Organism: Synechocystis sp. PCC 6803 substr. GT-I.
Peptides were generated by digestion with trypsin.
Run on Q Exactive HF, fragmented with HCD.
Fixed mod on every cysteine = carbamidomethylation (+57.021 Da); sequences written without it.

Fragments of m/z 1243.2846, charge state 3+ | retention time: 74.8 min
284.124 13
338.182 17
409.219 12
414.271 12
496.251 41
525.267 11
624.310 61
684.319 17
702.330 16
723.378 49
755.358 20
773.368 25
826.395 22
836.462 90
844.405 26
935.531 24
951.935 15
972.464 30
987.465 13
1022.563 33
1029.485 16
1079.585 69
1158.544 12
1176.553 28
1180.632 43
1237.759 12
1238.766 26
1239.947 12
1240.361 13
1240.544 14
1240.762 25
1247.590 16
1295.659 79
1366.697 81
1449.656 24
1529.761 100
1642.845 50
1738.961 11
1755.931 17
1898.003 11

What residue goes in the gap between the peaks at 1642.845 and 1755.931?
The step is 113.086; leucine or isoleucine (L/I) has residue mass 113.084 and matches it.

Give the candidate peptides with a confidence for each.
AATLDTEAAQGFANSPDAVAAILYADTGSVLVQSAYR
How sure: 0.99

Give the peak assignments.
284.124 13 int. PDA
338.182 17 y2
409.219 12 y3
414.271 12 unknown
496.251 41 y4
525.267 11 int. PDAVAA
624.310 61 y5
684.319 17 b7-H2O
702.330 16 b7
723.378 49 y6
755.358 20 b8-H2O
773.368 25 b8
826.395 22 b9-H2O
836.462 90 y7
844.405 26 b9
935.531 24 y8
951.935 15 unknown
972.464 30 b10
987.465 13 unknown
1022.563 33 y9
1029.485 16 b11
1079.585 69 y10
1158.544 12 b12-H2O
1176.553 28 b12
1180.632 43 y11
1237.759 12 unknown
1238.766 26 unknown
1239.947 12 unknown
1240.361 13 unknown
1240.544 14 unknown
1240.762 25 unknown
1247.590 16 b13
1295.659 79 y12
1366.697 81 y13
1449.656 24 unknown
1529.761 100 y14
1642.845 50 y15
1738.961 11 unknown
1755.931 17 y16
1898.003 11 y18